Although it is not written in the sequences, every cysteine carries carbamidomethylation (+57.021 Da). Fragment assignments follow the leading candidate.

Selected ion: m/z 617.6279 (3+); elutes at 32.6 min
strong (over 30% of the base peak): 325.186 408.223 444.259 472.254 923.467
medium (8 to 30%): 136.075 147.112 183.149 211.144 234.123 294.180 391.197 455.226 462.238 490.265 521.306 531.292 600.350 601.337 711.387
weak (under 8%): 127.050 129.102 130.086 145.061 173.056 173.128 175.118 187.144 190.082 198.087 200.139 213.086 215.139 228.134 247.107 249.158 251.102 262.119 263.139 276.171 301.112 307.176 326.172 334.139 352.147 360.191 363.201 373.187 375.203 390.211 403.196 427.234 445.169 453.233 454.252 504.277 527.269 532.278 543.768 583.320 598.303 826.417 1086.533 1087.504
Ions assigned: imm. Y = 136.08 | a2 = 145.06 | b2 = 173.06 | y1 = 175.12 | b3 = 301.11 | y3-NH3 = 373.19 | y3 = 390.21 | y8-H2O++ = 453.23 | y8++ = 462.24 | y4 = 527.27 | y9++ = 543.77 | y5 = 598.30 | y6 = 711.39 | y7 = 826.42 | y8 = 923.47 | y9 = 1086.53
Best hit: GDQSYTLYPDLAHSQR - 99%
Mods: none; Precursor error: +1.3 ppm; Matched intensity: 20%; Backbone bonds with an ion: 10 of 15; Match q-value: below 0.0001; Order not shown by the fragments: G1-D2, S4-L7, S14-Q15

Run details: Cleavage enzyme: trypsin. MS/MS on Q Exactive, fragmentation by HCD.